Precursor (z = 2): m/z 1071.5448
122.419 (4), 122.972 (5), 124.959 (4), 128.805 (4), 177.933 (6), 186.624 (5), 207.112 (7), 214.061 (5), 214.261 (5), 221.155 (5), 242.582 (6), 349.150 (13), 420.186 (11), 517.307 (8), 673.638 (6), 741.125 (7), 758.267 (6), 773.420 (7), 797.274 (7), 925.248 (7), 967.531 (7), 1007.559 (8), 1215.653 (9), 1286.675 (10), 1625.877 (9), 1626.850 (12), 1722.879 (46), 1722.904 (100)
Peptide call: SFNAPPELASNLQQQALADK (confidence 90%)
Modifications: none; Elemental formula: C93H148N26O32; Precursor error: -0.1 ppm; Explained intensity: 52%; Cleavages seen: 7 of 19
Ion assignments: a2 207.112, b3 349.150, b4 420.186, y5 517.307, y7 773.420, y11 1215.653, y12 1286.675, y15 1625.877, y16 1722.904

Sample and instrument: Species listed for the study: Spodoptera frugiperda and Trichoplusia ni. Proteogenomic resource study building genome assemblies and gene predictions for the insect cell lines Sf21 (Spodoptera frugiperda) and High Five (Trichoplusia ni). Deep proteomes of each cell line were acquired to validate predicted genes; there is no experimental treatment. Experimental condition: strain: High Five; material: cells; extract: tryptic peptides, high pH reversed-phase prefractionated; method: MaxQuant Andromeda peak list, HCD FTMS. Digestion enzyme: trypsin. The peak lists were processed by MaxQuant, which moves fragments of known charge to their 1+ m/z.